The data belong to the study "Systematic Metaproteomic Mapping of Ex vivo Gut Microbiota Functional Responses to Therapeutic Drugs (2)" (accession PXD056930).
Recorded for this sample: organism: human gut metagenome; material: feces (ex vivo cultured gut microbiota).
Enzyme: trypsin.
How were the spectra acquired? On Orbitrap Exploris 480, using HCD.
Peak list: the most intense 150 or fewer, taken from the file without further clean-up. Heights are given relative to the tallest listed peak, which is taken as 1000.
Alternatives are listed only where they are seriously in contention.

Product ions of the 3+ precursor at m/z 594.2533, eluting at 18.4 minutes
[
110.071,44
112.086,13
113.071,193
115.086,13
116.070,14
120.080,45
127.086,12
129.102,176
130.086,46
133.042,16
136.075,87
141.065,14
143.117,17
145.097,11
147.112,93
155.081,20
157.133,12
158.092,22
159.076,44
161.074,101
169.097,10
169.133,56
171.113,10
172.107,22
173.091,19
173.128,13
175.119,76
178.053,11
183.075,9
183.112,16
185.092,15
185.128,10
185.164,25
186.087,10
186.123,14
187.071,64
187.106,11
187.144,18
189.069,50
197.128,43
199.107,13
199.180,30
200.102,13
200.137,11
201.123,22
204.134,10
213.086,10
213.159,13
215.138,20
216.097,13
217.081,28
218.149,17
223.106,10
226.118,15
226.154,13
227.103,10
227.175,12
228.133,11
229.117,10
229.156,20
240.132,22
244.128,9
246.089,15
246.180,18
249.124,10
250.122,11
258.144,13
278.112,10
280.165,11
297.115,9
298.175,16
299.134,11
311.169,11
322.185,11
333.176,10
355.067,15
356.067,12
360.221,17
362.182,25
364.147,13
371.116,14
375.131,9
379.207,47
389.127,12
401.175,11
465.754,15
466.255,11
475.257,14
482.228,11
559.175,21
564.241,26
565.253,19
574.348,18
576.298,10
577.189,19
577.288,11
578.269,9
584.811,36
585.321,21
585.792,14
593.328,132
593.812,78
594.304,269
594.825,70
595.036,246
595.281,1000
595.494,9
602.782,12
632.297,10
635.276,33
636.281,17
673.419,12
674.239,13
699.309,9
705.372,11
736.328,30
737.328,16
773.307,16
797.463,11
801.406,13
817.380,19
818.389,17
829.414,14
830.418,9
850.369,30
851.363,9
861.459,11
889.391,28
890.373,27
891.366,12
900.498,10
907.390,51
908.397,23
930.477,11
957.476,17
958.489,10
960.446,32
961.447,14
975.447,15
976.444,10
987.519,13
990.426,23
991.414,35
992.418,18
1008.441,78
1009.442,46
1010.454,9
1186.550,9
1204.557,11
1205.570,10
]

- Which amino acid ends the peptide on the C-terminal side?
  It is lysine (K).

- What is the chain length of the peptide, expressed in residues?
  17 residues.

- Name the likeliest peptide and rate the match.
    GMGESN[Deamidated]PVTGNTC[Carbamidomethyl]DNVK	95%

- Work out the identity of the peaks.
  147.112 y1, 246.180 y2, 360.221 y3, 475.257 y4, 635.276 y5, 736.328 y6, 850.369 y7, 907.390 y8, 1008.441 y9, 1204.557 y11, 602.782 y11^2, 189.069 b2, 246.089 b3, 375.131 b4, 577.189 b6, 674.239 b7, 773.307 b8, 129.102 y1-H2O, 130.086 y1-NH3, 229.156 y2-NH3, 889.391 y8-H2O, 890.373 y8-NH3, 990.426 y9-H2O, 991.414 y9-NH3, 1186.550 y11-H2O, 559.175 b6-H2O, 161.074 a2, 240.132 int(VTG-H2O), 258.144 int(VTG), 280.165 int(PVT-H2O), 298.175 int(PVT), 389.127 int(GESN[Deamidated]), 133.042 Imm-C(cam), 636.281 y5 13C, 737.328 y6 13C, 908.397 y8 13C, 992.418 y9-NH3 13C, 1009.442 y9 13C, 1010.454 y9 13C2, 1205.570 y11 13C

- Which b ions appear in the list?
  b2, b3, b4, b6, b7 and b8.